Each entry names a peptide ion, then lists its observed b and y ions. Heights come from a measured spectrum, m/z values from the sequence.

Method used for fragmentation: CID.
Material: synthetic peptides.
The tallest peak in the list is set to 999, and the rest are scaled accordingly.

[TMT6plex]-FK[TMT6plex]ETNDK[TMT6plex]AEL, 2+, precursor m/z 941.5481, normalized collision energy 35
377.239	40 = b1
597.332	100 = b6++
689.440	889 = y4
734.497	110 = b2
753.432	130 = y9++
775.961	300 = b7++
804.466	60 = y5
811.479	400 = b8++
863.539	539 = b3
876.001	999 = b9++
918.509	90 = y6
964.587	30 = b4
1019.557	150 = y7
1078.630	70 = b5
1148.600	70 = y8
1193.657	939 = b6
1505.858	40 = y9

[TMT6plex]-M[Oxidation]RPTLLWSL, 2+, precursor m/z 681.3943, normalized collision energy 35
219.134	50 = y2
377.206	70 = b1
405.213	110 = y3
422.749	30 = b5++
479.291	270 = b6++
493.295	30 = y8++
518.297	100 = y4
533.307	100 = b2
572.331	669 = b7++
615.847	999 = b8++
630.359	30 = b3
631.381	80 = y5
731.407	10 = b4
829.482	80 = y7
844.491	50 = b5
957.575	190 = b6
985.583	50 = y8
1143.655	110 = b7
1230.687	10 = b8

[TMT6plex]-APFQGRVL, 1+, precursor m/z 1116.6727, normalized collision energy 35
387.271	10 = y3
398.260	20 = b2
444.293	40 = y4
545.328	140 = b3
572.352	50 = y5
673.387	310 = b4
719.420	20 = y6
730.409	130 = b5
816.473	460 = y7
886.510	999 = b6
985.578	420 = b7

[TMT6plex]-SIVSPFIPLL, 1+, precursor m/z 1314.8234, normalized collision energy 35
430.286	30 = b2
529.355	80 = b3
616.387	160 = b4
699.444	20 = y6
786.476	10 = y7
860.508	290 = b6
973.592	999 = b7
1070.645	30 = b8
1183.729	130 = b9

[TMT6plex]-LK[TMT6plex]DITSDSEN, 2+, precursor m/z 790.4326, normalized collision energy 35
343.254	20 = b1
515.339	60 = b5++
558.855	40 = b6++
616.369	999 = b7++
619.309	10 = y9++
652.242	20 = y6
659.885	100 = b8++
700.512	30 = b2
724.406	400 = b9++
765.326	60 = y7
815.539	170 = b3
928.623	30 = b4
1029.671	20 = b5
1231.730	20 = b7
1237.611	20 = y9

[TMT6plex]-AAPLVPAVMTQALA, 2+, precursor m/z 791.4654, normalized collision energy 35
301.207	85 = b1
372.244	43 = b2
582.381	191 = b4
634.323	85 = y6
681.450	999 = b5
733.391	170 = y7
849.540	43 = b7
901.481	489 = y9
948.608	191 = b8
1000.550	64 = y10
1079.648	43 = b9
1180.696	43 = b10
1210.686	85 = y12
1281.724	43 = y13

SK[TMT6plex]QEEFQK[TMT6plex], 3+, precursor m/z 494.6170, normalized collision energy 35
223.152	20 = b2++
252.671	90 = y2++
287.182	50 = b3++
326.205	340 = y3++
351.703	190 = b4++
376.276	999 = y1
390.726	90 = y4++
416.224	599 = b5++
445.297	390 = b2
455.248	120 = y5++
504.334	639 = y2
519.277	60 = y6++
553.788	460 = b7++
573.356	180 = b3
651.403	569 = y3
697.906	20 = y7++
702.398	170 = b4
780.445	110 = y4
831.441	280 = b5
909.488	10 = y5
978.509	30 = b6

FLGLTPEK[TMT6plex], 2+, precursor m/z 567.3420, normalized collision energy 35
261.160	30 = b2
318.181	80 = b3
352.213	30 = y4++
376.276	90 = y1
431.265	110 = b4
437.266	20 = y6++
493.808	20 = y7++
505.318	50 = y2
532.313	440 = b5
602.371	999 = y3
703.419	380 = y4
758.408	20 = b7
816.503	10 = y5
873.524	70 = y6

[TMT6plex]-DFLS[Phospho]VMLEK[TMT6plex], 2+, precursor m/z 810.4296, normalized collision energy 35
345.197	500 = b1
375.225	40 = y4++
376.276	919 = y1
424.759	60 = y5++
492.266	270 = b2
505.318	380 = y2
508.258	40 = y6++
564.800	70 = y7++
605.350	759 = b3
618.402	420 = y3
638.335	120 = y8++
749.443	999 = y4
772.348	290 = b4
848.511	839 = y5
871.416	50 = b5
1002.457	170 = b6
1015.510	300 = y6
1115.541	140 = b7
1128.594	60 = y7
1244.583	350 = b8
1275.662	170 = y8

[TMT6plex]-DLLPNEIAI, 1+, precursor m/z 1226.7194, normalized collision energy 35
345.197	50 = b1
458.281	230 = b2
571.365	829 = b3
656.361	110 = y6
668.418	10 = b4
769.445	50 = y7
782.461	80 = b5
882.529	30 = y8
911.504	629 = b6
1024.588	999 = b7
1095.625	799 = b8

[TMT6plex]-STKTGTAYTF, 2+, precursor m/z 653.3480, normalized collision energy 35
267.134	467 = y2
403.234	32 = b6++
430.197	322 = y3
438.753	32 = b7++
444.727	16 = y8++
495.251	16 = y9++
501.234	64 = y4
520.285	387 = b8++
546.345	322 = b3
570.809	919 = b9++
602.282	48 = y5
647.393	48 = b4
704.414	81 = b5
760.351	177 = y7
805.462	338 = b6
876.499	870 = b7
1039.562	999 = b8